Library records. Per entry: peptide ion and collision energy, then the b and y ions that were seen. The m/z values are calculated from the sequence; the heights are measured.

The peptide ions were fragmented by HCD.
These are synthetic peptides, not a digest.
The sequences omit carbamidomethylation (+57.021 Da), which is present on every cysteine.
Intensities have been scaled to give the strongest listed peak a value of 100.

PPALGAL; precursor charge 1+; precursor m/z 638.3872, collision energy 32
132.102 (8.0) = y1
195.113 (27.0) = b2
203.139 (10.0) = y2
260.160 (9.0) = y3
266.150 (92.0) = b3
373.245 (17.0) = y4
379.234 (97.0) = b4
436.255 (33.0) = b5
444.282 (6.0) = y5
507.293 (60.0) = b6
541.334 (100.0) = y6

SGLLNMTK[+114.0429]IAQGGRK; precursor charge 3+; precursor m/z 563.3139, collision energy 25
145.061 (3.0) = b2
147.113 (2.0) = y1
258.145 (31.0) = b3
308.680 (4.0) = y6(2+)
365.222 (2.0) = y7(2+)
371.229 (6.0) = b4
417.257 (6.0) = y4
485.272 (3.0) = b5
486.291 (3.0) = y8(2+)
536.815 (17.0) = y9(2+)
545.315 (11.0) = y5
602.335 (21.0) = y10(2+)
616.353 (12.0) = y6
636.342 (2.0) = b11(2+)
659.356 (100.0) = y11(2+)
664.853 (2.0) = b12(2+)
693.364 (4.0) = b13(2+)
715.898 (91.0) = y12(2+)
729.437 (4.0) = y7
772.440 (12.0) = y13(2+)
800.951 (7.0) = y14(2+)
959.498 (3.0) = b8

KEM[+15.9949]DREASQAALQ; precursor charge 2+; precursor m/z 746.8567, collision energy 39
147.076 (100.0) = y1
258.145 (2.0) = b2
260.160 (46.0) = y2
331.198 (2.0) = y3
438.698 (4.0) = b7(2+)
482.214 (8.0) = b8(2+)
520.207 (4.0) = b4
546.243 (36.0) = b9(2+)
581.761 (50.0) = b10(2+)
617.280 (29.0) = b11(2+)
673.822 (3.0) = b12(2+)
676.308 (2.0) = b5
805.351 (2.0) = b6
876.388 (4.0) = b7
963.420 (4.0) = b8
973.506 (2.0) = y9
1091.479 (4.0) = b9
1162.516 (5.0) = b10
1233.553 (8.0) = b11
1346.637 (2.0) = b12